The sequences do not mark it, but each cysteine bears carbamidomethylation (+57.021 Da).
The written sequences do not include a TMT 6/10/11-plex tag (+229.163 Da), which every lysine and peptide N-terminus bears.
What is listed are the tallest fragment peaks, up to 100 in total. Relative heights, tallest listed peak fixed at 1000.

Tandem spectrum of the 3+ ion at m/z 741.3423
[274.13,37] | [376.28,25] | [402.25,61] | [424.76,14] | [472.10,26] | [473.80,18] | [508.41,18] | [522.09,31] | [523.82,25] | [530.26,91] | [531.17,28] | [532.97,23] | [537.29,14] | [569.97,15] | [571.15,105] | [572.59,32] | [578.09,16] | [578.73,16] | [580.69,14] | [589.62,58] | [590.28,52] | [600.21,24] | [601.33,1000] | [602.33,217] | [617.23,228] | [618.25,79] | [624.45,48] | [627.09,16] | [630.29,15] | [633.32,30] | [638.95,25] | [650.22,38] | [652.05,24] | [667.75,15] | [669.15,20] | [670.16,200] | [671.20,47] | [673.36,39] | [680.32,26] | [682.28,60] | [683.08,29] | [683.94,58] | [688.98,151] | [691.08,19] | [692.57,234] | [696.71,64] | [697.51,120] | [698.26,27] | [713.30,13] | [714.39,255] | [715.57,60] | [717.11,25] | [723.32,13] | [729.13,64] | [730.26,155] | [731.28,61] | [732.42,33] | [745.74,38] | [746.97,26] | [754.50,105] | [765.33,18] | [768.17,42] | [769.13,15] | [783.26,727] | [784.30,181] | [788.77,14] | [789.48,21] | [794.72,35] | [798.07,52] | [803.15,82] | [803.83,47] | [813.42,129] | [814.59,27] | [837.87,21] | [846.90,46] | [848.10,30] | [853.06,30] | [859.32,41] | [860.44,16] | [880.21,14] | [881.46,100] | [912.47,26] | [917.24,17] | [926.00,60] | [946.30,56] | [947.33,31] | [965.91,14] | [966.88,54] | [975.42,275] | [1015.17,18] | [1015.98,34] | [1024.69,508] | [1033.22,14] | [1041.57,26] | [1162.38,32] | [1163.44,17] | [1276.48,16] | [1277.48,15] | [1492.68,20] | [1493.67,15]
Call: SGYIS(ph)ESENSEISQQVR (moderate, 75%); else SGYISES(ph)ENSEISQQVR (very low, 15%)
Same sequence; the site is what is uncertain.
Measured neutral mass: 2221.005 Da
Explained peaks, taking the likeliest candidate:
- 274.13: y2+
- 402.25: y3+
- 530.26: y4+
- 531.17: y4+ M+1
- 600.21: y5-NH3+
- 617.23: y5+
- 618.25: y5+ M+1
- 650.22: b4+
- 682.28: b10++
- 730.26: y6+
- 731.28: y6+ M+1
- 754.50: b12-H3PO4++
- 803.15: b12++
- 846.90: b13++
- 859.32: y7+
- 860.44: y7+ M+1
- 926.00: b15-H3PO4++
- 975.42: b16-H3PO4++ or b15++
- 1024.69: b16++
- 1162.38: b8+
- 1163.44: b8+ M+1
- 1492.68: b11+
- 1493.67: b11+ M+1

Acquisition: Taxonomy: Homo sapiens. Recorded for this sample: strain: HEK293T; material: cells; extract: phosphopeptide enrichment (Fe-NTA); fraction: 2. Proteolysis was carried out with trypsin. Note that the data were acquired on Orbitrap Fusion Lumos with CID fragmentation. Expect fragment mass errors of up to 0.5 m/z.